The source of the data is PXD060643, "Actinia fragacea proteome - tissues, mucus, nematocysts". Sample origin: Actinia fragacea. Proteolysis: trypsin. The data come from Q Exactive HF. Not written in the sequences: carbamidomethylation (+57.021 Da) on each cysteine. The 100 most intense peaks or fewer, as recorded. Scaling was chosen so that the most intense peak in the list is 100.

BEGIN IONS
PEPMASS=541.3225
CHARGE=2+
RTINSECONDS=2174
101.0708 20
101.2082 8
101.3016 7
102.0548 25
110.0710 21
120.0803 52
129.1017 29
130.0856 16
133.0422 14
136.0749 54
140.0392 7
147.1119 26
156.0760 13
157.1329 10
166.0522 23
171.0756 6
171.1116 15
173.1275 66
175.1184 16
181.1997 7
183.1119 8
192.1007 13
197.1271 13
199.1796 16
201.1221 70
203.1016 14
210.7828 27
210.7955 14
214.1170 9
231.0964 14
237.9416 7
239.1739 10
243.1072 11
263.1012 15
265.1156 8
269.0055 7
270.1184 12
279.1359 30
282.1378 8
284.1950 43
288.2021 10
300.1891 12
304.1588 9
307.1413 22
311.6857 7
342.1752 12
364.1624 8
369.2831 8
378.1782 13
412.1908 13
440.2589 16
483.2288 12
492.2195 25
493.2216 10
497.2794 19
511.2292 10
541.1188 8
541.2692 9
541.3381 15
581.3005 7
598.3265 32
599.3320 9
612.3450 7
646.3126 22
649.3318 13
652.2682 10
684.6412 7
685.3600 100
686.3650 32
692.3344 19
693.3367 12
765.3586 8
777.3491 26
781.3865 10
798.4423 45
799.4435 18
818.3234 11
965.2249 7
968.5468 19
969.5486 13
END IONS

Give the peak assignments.
  175.1184 y1
  440.2589 y4
  497.2794 y5
  598.3265 y6
  685.3600 y7
  798.4423 y8
  968.5468 y10
  171.1116 b2
  284.1950 b3
  581.3005 y6-NH3
  599.3320 y6 13C
  686.3650 y7 13C
  799.4435 y8 13C
  969.5486 y10 13C

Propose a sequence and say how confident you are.
IGLISTGPPAR
Confidence: confident, 99%
Not ruled out: none
Probable co-eluting peptide: VNQIGSVTESINACK (3+, m/z 540.61): y1 147.1119, b2 214.1170, y2 307.1413, b3 342.1752, y3 378.1782, y4 492.2195, y6 692.3344